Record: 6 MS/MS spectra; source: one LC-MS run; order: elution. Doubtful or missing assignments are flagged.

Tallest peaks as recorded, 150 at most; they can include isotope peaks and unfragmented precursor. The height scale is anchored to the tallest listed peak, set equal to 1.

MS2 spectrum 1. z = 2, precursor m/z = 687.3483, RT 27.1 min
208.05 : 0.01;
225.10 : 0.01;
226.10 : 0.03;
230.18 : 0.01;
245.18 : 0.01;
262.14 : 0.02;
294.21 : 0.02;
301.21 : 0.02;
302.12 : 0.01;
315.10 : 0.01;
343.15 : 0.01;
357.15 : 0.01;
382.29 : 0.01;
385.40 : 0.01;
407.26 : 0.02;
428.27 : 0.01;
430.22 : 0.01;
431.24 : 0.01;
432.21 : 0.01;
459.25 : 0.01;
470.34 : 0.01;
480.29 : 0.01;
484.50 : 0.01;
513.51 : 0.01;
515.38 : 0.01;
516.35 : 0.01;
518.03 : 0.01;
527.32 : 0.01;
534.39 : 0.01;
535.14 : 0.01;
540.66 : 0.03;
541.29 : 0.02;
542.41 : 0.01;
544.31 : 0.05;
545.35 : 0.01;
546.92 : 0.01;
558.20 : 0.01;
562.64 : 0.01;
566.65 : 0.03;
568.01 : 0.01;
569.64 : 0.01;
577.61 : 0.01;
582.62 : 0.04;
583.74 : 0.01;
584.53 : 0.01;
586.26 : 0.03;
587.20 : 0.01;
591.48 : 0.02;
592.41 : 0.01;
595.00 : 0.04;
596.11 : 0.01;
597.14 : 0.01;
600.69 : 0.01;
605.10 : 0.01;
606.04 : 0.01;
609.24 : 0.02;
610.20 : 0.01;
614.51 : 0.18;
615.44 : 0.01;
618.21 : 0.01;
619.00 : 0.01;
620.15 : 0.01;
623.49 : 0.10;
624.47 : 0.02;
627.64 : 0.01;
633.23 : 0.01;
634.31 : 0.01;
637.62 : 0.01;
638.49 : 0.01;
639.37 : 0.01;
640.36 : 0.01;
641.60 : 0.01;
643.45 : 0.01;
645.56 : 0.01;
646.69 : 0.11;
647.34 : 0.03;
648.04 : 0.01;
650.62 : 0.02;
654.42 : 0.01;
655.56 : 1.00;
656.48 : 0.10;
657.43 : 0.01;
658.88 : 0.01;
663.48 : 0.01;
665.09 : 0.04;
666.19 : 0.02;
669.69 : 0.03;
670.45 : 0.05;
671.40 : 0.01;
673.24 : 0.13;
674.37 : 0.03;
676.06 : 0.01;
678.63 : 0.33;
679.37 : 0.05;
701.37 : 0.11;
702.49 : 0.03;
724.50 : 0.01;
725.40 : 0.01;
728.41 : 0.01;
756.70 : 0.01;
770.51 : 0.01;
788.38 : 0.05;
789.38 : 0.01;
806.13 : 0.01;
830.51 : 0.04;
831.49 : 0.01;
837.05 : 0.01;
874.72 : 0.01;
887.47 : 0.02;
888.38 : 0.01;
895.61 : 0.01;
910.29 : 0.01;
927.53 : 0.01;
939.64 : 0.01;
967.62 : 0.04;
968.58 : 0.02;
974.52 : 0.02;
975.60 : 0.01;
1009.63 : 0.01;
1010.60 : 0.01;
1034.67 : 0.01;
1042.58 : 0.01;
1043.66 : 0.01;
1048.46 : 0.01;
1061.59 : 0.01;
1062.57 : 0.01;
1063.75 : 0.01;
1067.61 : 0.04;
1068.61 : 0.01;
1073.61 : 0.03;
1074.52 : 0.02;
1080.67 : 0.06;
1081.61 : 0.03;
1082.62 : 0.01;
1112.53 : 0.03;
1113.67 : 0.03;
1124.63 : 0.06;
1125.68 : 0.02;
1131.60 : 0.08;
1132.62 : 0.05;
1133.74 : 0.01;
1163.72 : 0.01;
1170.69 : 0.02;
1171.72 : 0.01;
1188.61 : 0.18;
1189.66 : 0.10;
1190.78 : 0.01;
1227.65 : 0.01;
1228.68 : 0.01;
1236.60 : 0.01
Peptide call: [Carbamidomethyl]-KGPFVDEHLM[Oxidation]K
Chance of being right: 75%
Could also be: K[Carbamidomethyl]GPFVDEHLM[Oxidation]K (15%)
These differ only in where the modification sits.
Source protein: Small ribosomal subunit protein uS19 (rpsS, A6QJ88)
Organism: Staphylococcus aureus
Precursor neutral mass: 1372.682 Da
Ions assigned for the first candidate:
b2-NH3 226.10
y2 294.21
y3 407.26
y4 544.31
y4 iso1 545.35
y10++ 595.00
b10++ 614.51
y5 673.24
y5 iso1 674.37
prec-H2O++ 678.63
b6 701.37
b6 iso1 702.49
y6 788.38
y6 iso1 789.38
b7 830.51
b7 iso1 831.49
b8 967.62
b8 iso1 968.58
b9 1080.67
b9 iso1 1081.61
y9-H2O 1113.67
y9 1131.60
y9 iso1 1132.62
y10 1188.61
y10 iso1 1189.66

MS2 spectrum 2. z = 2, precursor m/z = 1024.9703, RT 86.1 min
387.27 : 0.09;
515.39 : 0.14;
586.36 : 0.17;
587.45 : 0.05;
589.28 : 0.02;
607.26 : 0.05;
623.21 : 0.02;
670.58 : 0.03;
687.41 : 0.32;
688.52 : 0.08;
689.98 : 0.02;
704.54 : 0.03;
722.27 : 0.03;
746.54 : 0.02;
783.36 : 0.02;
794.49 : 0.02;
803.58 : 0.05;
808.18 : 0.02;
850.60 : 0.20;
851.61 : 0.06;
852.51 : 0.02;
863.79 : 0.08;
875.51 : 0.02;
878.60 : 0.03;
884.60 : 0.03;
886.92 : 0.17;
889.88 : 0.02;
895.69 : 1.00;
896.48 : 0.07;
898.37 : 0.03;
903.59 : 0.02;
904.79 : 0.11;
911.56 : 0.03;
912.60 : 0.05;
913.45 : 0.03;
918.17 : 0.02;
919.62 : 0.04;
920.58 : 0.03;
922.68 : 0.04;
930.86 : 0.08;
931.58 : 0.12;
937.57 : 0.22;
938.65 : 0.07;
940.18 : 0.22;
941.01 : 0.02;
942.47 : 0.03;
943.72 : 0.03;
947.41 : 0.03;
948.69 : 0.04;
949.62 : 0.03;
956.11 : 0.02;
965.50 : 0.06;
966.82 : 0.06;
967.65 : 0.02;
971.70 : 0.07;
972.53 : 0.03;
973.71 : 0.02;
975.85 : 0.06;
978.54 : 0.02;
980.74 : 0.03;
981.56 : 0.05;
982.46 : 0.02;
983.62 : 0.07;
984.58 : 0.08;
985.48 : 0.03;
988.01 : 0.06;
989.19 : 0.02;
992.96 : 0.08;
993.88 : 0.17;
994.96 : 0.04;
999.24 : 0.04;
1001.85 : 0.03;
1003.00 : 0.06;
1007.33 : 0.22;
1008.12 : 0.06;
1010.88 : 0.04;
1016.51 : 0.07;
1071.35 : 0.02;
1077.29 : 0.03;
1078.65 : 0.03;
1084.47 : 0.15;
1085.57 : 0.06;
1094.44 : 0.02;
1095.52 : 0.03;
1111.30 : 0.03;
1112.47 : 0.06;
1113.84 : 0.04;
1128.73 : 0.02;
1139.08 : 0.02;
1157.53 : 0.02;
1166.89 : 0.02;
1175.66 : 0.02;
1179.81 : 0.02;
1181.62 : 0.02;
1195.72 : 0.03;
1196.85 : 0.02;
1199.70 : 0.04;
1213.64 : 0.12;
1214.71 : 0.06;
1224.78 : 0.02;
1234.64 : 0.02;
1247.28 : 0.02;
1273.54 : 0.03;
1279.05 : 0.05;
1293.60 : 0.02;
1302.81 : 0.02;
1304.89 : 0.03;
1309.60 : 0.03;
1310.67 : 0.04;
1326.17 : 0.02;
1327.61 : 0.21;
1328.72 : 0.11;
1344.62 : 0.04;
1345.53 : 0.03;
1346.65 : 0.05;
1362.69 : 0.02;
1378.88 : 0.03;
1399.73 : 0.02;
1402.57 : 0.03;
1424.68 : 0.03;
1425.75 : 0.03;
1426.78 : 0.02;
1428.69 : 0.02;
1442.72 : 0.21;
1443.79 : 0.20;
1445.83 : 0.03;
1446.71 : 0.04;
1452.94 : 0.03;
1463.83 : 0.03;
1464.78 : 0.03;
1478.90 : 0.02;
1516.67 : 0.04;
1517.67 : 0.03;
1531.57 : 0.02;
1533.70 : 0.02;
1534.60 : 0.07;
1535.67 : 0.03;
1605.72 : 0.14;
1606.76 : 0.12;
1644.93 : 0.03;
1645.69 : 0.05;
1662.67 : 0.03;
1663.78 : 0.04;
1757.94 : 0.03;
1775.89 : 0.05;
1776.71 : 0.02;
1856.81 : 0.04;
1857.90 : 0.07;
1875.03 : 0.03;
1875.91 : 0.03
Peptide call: VAAW[Oxidation]YDNEM[Oxidation]SYTAQLVR
Chance of being right: 65%
Could also be: none close
Precursor neutral mass: 2047.926 Da
Ions assigned:
y3 387.27
y4 515.39
y5 586.36
y5 iso1 587.45
b5-H2O 589.28
y6 687.41
y6 iso1 688.52
b6 722.27
y7 850.60
y7 iso1 851.61
y14-H2O++ 895.69
y14++ 904.79
y8 937.57
y8 iso1 938.65
y15++ 940.18
b8-H2O 947.41
b8 965.50
y9 1084.47
y9 iso1 1085.57
b9-H2O 1094.44
b9 1112.47
y10 1213.64
y10 iso1 1214.71
y11-H2O 1309.60
y11 1327.61
y11 iso1 1328.72
b11-H2O 1344.62
y12-H2O 1424.68
y12 1442.72
y12 iso1 1443.79
b13-H2O 1516.67
b13 1534.60
b13 iso1 1535.67
y13 1605.72
y13 iso1 1606.76
b14-NH3 1645.69
b14 1662.67
b15 1775.89
b15 iso1 1776.71
b16-H2O 1856.81

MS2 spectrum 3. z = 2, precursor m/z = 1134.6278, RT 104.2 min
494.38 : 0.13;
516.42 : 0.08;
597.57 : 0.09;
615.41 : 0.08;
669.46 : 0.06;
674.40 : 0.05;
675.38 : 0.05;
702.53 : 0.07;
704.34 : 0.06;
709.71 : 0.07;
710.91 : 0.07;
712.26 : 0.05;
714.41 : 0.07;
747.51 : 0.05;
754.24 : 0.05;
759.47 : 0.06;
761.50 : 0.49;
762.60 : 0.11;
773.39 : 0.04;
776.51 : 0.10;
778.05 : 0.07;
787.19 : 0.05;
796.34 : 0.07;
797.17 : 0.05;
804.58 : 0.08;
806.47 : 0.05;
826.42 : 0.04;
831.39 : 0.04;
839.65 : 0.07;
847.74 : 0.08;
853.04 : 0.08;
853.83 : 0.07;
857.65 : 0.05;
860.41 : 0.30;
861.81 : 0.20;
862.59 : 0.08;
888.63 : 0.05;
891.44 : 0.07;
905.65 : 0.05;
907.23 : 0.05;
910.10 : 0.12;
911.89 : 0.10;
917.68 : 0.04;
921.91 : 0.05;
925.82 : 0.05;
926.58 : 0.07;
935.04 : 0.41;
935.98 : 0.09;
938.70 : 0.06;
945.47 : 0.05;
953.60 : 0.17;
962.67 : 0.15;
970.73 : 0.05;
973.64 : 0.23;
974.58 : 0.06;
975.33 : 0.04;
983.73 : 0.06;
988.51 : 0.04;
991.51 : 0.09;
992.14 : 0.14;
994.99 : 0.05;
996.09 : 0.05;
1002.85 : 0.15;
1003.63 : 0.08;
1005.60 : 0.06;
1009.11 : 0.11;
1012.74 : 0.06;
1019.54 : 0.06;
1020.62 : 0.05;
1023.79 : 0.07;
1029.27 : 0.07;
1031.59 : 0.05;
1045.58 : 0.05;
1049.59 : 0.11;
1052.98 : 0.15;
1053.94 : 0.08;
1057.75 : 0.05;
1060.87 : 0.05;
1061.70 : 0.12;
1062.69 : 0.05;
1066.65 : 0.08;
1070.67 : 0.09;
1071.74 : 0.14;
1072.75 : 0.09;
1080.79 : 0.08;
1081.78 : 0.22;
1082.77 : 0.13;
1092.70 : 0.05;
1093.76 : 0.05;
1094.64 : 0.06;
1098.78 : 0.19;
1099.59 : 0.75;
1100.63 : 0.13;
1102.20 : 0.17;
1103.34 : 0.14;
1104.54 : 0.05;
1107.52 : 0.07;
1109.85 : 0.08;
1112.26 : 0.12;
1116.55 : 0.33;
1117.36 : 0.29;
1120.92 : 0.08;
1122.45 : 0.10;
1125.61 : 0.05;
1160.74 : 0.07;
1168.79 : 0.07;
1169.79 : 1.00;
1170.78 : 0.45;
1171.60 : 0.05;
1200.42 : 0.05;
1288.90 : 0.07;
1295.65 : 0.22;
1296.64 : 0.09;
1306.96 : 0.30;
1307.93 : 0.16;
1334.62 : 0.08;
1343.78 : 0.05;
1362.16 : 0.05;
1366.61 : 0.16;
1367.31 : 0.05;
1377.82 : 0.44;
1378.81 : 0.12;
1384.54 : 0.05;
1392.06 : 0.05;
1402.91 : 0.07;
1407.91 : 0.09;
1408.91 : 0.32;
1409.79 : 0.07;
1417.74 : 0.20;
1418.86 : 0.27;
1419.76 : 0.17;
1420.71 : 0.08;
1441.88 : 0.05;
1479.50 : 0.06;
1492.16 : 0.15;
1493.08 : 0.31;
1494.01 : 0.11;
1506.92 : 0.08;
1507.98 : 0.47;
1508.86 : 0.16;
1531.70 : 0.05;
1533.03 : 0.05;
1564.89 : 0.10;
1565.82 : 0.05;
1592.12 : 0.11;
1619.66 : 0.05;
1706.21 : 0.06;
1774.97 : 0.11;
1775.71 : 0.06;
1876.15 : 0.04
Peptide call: YAQSLNVN[Deamidated]AHPVIVGPITFVK
Chance of being right: 95%
Could also be: none close
Formula: C106H166N26O29
Bond coverage: 13 of 20
Source protein: 5-methyltetrahydropteroyltriglutamate--homocysteine methyltransferase (metE, A6QE38)
Organism: Staphylococcus aureus
Precursor neutral mass: 2267.241 Da
Ions assigned:
y4 494.38
b7-NH3 759.47
y7 761.50
y7 iso1 762.60
b7 776.51
y8 860.41
b8 891.44
y17++ 910.10
b9-NH3 945.47
y18++ 953.60
b9 962.67
y9 973.64
y9 iso1 974.58
b10 1099.59
b10 iso1 1100.63
y11 1169.79
y11 iso1 1170.78
y12-H2O 1288.90
b12 1295.65
b12 iso1 1296.64
y12 1306.96
y12 iso1 1307.93
y13 1377.82
y13 iso1 1378.81
b13 1408.91
b13 iso1 1409.79
y14 1493.08
y14 iso1 1494.01
b14 1507.98
b14 iso1 1508.86
b15 1564.89
b15 iso1 1565.82
y15 1592.12
b17 1774.97
b18 1876.15

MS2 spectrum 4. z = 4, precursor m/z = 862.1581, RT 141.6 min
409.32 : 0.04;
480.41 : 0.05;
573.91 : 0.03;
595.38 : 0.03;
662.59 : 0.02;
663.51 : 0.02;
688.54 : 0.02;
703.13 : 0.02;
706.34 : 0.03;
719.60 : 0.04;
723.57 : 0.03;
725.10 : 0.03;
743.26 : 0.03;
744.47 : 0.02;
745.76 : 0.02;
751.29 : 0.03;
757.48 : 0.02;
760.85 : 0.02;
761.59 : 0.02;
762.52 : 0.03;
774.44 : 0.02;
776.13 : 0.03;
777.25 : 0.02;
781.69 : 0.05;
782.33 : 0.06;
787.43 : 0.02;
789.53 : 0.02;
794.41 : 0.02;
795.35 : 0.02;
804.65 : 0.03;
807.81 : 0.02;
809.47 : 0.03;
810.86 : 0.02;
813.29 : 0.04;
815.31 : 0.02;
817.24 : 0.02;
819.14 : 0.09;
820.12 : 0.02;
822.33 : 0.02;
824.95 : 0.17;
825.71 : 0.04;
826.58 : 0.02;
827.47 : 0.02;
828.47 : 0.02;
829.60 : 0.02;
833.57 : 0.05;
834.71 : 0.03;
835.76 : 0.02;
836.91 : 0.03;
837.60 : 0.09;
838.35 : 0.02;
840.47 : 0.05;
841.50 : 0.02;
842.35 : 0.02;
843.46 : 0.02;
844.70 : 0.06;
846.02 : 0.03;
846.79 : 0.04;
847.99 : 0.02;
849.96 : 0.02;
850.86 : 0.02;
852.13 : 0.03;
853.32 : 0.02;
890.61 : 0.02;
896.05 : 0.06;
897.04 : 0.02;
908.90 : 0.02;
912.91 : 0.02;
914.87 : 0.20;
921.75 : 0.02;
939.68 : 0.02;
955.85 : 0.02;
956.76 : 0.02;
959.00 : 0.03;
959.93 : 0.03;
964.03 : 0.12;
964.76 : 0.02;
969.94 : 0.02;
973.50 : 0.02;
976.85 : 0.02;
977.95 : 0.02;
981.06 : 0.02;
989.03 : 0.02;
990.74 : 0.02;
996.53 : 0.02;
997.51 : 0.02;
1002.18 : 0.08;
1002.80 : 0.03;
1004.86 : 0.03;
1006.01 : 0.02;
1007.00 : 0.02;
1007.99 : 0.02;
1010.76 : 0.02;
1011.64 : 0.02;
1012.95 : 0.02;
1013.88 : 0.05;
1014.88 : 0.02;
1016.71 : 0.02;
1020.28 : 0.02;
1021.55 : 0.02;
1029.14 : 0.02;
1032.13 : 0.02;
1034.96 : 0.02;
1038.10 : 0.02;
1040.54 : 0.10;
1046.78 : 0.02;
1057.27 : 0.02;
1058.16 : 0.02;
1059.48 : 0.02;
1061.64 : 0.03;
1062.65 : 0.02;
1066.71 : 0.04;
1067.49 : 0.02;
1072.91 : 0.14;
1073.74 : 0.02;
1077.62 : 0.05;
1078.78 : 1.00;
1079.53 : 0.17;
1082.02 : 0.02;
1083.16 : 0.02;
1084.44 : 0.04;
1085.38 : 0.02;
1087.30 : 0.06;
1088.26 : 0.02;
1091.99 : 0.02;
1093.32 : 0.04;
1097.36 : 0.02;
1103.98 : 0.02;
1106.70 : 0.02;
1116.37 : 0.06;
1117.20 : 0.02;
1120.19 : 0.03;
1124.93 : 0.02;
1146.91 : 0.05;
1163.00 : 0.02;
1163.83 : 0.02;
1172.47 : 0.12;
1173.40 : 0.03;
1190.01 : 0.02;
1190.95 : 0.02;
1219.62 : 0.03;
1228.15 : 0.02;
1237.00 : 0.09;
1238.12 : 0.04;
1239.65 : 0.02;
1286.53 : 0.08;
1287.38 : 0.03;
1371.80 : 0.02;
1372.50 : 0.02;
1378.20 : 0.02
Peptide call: VLNDDFGLVEGLM[Oxidation]TTIHAYTGDQN[Deamidated]TQDAPHR
Chance of being right: 35%
Could also be: VLNDDFGLVEGLM[Oxidation]TTIHAYTGDQ[Deamidated]NTQDAPHR (20%); VLNDDFGLVEGLM[Oxidation]TTIHAYTGDQNTQ[Deamidated]DAPHR (20%); VLNDDFGLVEGLM[Oxidation]TTIHAYTGDQNTQDAPHR at M+1 (15%)
Precursor neutral mass: 3444.603 Da
Ions assigned for the first candidate:
y3 409.32
y4 480.41
y5 595.38
y22-H2O+++ 819.14
y25+++ 914.87
b9 973.50
y27+++ 1002.18
y28+++ 1040.54
y29-H2O+++ or y29-NH3+++ 1072.91
y29+++ 1078.78
y21++ 1172.47
y22++ 1237.00

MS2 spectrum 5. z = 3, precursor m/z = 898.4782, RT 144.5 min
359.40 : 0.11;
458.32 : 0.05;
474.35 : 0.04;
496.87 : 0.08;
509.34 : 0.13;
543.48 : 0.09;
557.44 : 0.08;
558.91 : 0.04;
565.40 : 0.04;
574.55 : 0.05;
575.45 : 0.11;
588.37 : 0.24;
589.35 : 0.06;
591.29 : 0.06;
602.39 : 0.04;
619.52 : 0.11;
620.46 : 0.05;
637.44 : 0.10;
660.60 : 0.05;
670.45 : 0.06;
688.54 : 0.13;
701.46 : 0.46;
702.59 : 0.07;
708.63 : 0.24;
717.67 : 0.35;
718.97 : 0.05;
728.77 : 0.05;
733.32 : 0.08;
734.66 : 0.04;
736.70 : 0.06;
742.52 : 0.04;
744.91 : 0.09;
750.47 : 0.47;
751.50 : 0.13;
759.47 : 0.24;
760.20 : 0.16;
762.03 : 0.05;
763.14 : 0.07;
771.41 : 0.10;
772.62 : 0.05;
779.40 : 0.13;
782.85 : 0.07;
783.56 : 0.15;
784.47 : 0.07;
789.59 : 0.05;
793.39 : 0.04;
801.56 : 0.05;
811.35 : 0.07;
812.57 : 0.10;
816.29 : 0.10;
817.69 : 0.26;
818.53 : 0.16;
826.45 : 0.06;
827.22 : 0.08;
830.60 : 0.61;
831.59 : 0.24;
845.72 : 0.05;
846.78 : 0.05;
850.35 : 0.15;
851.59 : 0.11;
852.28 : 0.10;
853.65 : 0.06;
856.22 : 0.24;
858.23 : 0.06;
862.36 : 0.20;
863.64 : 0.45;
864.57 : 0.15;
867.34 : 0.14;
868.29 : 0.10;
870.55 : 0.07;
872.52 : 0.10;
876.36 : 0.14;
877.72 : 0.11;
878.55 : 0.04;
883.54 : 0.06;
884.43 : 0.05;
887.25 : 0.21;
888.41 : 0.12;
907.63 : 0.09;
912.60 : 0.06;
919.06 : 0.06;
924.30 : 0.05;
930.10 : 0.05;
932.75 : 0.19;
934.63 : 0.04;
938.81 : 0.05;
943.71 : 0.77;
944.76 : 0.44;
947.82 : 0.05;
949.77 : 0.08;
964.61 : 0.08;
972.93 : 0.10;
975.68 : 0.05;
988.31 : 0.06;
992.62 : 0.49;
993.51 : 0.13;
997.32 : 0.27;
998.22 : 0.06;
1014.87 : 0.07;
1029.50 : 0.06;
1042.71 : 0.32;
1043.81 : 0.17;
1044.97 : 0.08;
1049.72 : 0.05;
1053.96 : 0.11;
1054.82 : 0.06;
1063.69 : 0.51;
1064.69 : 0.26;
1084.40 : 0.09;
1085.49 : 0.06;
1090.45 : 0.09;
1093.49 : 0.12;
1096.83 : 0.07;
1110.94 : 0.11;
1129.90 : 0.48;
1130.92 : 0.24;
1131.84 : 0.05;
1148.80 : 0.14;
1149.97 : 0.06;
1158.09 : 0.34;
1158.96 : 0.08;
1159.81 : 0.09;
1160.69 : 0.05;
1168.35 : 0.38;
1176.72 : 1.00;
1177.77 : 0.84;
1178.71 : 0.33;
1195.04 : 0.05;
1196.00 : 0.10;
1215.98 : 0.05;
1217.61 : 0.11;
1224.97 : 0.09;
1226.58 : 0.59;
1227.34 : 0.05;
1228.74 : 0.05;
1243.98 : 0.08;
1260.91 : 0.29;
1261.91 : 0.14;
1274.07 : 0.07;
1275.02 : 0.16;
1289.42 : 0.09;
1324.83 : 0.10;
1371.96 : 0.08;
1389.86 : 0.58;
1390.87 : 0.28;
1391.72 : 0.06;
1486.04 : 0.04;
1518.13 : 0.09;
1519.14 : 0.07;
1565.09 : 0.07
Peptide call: ANH[Carbamidomethyl]EQIIEAIKEMSVLELNDLVK
Chance of being right: 30%
Could also be: [Carbamidomethyl]-ANHEQIIEAIKEMSVLELNDLVK (30%)
These differ only in where the modification sits.
Precursor neutral mass: 2692.413 Da
Ions assigned for the first candidate:
y3 359.40
y4 474.35
b8++ 496.87
b4 509.34
y5 588.37
y5 iso1 589.35
b5 637.44
y6 701.46
y6 iso1 702.59
b12-H2O++ 708.63
b12++ 717.67
b6 750.47
b6 iso1 751.50
y13++ 759.47
y7-H2O 812.57
y14++ 816.29
b14-H2O++ 817.69
y7 830.60
y7 iso1 831.59
b7 863.64
b7 iso1 864.57
b15++ 876.36
b16++ 932.75
y8 943.71
y8 iso1 944.76
y17++ 972.93
b8 992.62
b8 iso1 993.51
b17++ 997.32
y9 1042.71
y9 iso1 1043.81
b18++ 1053.96
b9 1063.69
b9 iso1 1064.69
y19++ 1093.49
b19++ 1110.94
y10 1129.90
y10 iso1 1130.92
y20++ 1158.09
b20++ 1168.35
b10 1176.72
b10 iso1 1177.77
b21++ 1224.97
y11 1260.91
y11 iso1 1261.91
y12 1389.86
y12 iso1 1390.87

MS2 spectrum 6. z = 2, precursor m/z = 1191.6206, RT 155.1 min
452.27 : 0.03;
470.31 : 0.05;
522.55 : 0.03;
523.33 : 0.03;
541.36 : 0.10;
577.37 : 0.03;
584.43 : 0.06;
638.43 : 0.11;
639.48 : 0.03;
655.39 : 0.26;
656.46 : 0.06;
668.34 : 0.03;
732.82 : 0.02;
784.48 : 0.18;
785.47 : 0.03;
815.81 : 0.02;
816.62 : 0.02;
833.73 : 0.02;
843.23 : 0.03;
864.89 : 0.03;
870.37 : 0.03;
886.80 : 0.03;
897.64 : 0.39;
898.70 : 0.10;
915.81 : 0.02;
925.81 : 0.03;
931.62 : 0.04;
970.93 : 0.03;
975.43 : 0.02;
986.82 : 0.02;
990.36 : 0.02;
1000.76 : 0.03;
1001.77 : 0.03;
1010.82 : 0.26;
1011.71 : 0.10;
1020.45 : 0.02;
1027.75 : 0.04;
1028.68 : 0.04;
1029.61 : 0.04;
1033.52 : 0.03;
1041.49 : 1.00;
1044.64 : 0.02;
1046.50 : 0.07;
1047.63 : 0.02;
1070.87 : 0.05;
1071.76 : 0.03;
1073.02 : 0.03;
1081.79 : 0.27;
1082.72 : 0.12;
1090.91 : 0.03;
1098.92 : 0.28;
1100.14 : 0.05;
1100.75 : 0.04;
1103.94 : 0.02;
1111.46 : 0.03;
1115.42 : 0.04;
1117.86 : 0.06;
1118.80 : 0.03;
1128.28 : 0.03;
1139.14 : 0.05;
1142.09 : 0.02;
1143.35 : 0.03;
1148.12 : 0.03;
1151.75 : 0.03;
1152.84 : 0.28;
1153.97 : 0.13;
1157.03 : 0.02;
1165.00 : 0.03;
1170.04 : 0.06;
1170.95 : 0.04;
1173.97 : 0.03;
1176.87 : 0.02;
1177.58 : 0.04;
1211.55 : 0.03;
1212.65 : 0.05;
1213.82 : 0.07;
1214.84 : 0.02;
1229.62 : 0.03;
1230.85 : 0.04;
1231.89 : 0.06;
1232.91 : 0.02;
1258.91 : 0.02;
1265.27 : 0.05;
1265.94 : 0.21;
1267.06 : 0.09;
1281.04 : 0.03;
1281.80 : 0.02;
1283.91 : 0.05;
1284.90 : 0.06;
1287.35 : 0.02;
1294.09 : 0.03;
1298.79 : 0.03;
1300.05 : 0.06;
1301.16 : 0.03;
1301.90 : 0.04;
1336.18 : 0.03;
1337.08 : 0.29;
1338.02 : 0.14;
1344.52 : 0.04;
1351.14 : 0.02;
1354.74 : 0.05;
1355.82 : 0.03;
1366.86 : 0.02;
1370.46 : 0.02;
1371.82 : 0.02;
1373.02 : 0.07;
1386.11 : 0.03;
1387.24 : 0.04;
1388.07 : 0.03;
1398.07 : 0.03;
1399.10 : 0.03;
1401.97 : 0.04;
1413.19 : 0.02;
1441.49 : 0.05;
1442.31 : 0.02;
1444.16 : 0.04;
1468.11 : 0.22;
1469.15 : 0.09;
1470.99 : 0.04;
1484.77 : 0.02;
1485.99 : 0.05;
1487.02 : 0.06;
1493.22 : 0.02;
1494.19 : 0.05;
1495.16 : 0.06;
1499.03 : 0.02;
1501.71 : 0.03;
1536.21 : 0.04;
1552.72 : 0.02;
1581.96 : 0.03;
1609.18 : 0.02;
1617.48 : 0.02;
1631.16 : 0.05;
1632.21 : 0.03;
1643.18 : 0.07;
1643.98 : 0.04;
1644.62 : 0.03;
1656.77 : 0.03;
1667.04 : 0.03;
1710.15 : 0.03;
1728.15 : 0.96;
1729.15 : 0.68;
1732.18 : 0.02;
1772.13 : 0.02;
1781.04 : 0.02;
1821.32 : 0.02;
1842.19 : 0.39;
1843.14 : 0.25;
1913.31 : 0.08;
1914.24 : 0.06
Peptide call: SVDPAANPYMALAAILEAGLD[Dehydrated]GIK
Chance of being right: 60%
Could also be: SVDPAANPYMALAAILE[Dehydrated]AGLDGIK (25%)
These differ only in where the modification sits.
Precursor neutral mass: 2381.227 Da
Ions assigned for the first candidate:
b5 470.31
b6 541.36
y6 584.43
b7-NH3 638.43
b7-NH3 iso1 639.48
b7 655.39
b7 iso1 656.46
y8 784.48
y8 iso1 785.47
y9 897.64
y10 1010.82
y10 iso1 1011.71
b10-H2O 1028.68
y21++ 1041.49
y11 1081.79
y11 iso1 1082.72
y22++ 1098.92
b11-NH3 1100.75
y12 1152.84
y12 iso1 1153.97
b12-NH3 1213.82
b12-NH3 iso1 1214.84
b12 1230.85
y13 1265.94
y13 iso1 1267.06
b13 1301.90
y14 1337.08
y14 iso1 1338.02
b14-H2O 1354.74
y15 1468.11
y15 iso1 1469.15
b15 1485.99
b15 iso1 1487.02
b16-NH3 1581.96
y16 1631.16
y16 iso1 1632.21
y17 1728.15
y17 iso1 1729.15
b18-H2O 1781.04
y18 1842.19
y18 iso1 1843.14

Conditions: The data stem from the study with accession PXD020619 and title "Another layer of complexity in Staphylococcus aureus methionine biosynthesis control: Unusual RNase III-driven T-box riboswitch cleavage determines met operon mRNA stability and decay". This one is from Staphylococcus aureus subsp. aureus str. Newman. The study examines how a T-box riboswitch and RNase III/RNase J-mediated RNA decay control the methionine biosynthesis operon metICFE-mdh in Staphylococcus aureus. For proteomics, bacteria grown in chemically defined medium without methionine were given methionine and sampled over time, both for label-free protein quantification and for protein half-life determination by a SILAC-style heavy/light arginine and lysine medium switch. Sample conditions: strain: Newman; material: cells; medium: chemically defined medium without methionine; treatment: methionine addition after methionine deprivation; dose: 10 mM methionine; time: 60 min after methionine addition; method: Orbitrap Elite, label-free. Proteins were proteolysed with trypsin. Fragmented by CID. Expect fragment mass errors of up to 0.5 m/z.